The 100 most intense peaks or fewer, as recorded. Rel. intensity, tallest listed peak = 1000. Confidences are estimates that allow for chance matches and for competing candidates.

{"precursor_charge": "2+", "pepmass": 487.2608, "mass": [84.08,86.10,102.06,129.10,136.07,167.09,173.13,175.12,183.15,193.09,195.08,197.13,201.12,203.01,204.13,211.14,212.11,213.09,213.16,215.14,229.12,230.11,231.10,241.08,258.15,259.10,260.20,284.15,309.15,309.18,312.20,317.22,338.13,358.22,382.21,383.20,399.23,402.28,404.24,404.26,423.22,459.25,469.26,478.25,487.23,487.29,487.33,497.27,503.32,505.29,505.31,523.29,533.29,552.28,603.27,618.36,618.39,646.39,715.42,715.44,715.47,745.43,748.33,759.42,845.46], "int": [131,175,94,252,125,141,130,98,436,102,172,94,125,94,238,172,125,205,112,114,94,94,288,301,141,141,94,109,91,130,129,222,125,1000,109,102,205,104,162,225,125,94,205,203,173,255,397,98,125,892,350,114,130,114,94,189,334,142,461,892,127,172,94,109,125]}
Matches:
1. EEPITSLGK: very strong
Theoretical neutral mass: 972.5128 Da; Organism: Homo sapiens; Stretches of unproven order: G8-K9
Fragment annotation:
84.08: imm. K-NH3
86.10: imm. L/I
102.06: a1
129.10: y1-H2O
204.13: y2
231.10: a2
241.08: b2-H2O
258.15: int(SLG)
259.10: b2
312.20: int(PIT)
317.22: y3
338.13: b3-H2O
358.22: y7 2+
399.23: int(PITS)
404.26: y4
478.25: parent-H2O 2+
505.29: y5
552.28: b5-H2O
618.39: y6
715.44: y7

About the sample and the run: Species sampled: Homo sapiens. Digestion: trypsin. The instrument in this experiment was TripleTOF 5600.